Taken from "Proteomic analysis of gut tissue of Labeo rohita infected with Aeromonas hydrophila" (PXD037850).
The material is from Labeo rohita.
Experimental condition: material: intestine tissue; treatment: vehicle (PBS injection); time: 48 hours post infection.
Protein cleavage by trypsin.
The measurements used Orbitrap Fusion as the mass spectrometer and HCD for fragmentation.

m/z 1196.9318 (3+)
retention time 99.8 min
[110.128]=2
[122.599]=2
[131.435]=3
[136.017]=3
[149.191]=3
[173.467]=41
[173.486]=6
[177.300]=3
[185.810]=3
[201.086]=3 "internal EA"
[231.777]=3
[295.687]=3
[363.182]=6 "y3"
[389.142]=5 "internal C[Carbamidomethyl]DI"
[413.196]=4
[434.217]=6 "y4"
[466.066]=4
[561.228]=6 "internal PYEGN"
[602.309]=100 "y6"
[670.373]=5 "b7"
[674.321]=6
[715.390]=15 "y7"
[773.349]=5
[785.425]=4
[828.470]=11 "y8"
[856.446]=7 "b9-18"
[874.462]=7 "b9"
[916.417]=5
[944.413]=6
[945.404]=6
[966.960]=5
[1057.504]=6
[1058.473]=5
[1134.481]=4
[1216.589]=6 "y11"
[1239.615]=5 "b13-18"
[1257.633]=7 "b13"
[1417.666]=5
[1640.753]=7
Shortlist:
1. LAN[Deamidated]GTIVGFPNATPYEGNILEAEC[Carbamidomethyl]DILIPAASEK (confidence 50%)
Precursor neutral mass: 3587.774 Da